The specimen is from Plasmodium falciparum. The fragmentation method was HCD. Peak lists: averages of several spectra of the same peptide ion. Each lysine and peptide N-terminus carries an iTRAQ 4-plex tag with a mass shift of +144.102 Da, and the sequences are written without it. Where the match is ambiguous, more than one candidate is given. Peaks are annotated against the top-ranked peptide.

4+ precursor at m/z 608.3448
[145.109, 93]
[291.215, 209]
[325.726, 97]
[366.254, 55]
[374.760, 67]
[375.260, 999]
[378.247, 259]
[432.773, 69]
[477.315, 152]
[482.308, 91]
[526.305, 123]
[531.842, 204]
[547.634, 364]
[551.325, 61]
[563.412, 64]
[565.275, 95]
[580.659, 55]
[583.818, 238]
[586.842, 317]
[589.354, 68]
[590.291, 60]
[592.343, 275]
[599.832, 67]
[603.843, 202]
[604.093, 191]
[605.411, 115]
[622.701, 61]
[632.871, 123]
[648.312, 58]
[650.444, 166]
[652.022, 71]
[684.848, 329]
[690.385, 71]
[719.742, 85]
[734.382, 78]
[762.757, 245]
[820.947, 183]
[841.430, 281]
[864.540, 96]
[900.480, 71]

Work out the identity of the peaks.
291.215 y1 | 563.412 y2 | 650.444 y3 | 325.726 y3^2+ | 375.260 y4^2+ | 864.540 y5 | 432.773 y5^2+ | 482.308 y6^2+ | 531.842 y7^2+ | 589.354 y8^2+ | 632.871 y9^2+ | 690.385 y10^2+ | 551.325 y11^3+ | 622.701 y13^3+ | 719.742 y15^3+ | 565.275 b3 | 526.305 b6^2+ | 583.818 b7^2+ | 684.848 b9^2+ | 734.382 b10^2+ | 841.430 b12^2+ | 366.254 y4-H2O^2+ | 648.312 b4-H2O | 603.843 parent-H2O^4+ | 604.093 parent-NH3^4+ | 590.291 internal KDSD | 145.109 cleaved tag

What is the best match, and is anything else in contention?
EYQTIKDSDVVDVSKK
Assignment confidence: 0.99

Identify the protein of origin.
Multidrug resistance protein 1 (PF3D7_0523000, Q7K6A5), residues 523 to 538.

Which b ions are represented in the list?
b3, b6, b7, b9, b10 and b12.

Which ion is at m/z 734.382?
mz=734.382; ion=b10^2+; description=the first 10 residues (EYQTIKDSDV), charge 2+